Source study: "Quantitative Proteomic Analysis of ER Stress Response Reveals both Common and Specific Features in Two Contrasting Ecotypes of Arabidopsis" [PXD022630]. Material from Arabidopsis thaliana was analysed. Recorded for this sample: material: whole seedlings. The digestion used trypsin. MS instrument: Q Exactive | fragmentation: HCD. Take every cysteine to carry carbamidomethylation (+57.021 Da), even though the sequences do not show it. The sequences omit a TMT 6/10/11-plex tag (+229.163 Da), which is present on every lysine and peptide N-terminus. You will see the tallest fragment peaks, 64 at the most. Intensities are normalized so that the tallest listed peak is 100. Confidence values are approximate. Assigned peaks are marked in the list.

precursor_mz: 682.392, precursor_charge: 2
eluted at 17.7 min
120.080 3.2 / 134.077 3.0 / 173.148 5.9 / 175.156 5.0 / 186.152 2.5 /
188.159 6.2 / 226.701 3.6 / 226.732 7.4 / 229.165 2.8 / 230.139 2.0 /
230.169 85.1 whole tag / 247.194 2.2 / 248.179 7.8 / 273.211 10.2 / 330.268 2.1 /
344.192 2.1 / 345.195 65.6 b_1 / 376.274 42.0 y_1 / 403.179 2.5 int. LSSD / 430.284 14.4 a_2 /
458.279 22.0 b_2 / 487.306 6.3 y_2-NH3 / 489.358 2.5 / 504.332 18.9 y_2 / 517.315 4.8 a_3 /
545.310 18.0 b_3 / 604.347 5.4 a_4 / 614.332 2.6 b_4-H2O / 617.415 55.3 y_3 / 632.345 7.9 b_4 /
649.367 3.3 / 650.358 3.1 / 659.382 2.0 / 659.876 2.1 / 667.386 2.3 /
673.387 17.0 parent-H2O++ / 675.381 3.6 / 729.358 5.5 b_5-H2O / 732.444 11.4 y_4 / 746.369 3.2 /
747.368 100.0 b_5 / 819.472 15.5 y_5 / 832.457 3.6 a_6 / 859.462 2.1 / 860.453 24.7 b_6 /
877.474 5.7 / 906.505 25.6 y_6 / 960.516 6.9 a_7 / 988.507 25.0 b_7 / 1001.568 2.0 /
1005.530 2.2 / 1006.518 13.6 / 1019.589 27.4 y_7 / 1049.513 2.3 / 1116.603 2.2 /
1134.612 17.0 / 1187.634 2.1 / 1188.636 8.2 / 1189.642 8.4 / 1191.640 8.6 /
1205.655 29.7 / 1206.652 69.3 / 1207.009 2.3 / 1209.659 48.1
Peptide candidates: {"DLSSDLQK": "very high, 99%"}
Elemental formula: C53[13C]8H104N12[15N]2O20
Share of listed intensity explained: 66%
Cleavages seen: 7 of 7
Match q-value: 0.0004
Measured neutral mass: 1362.769 Da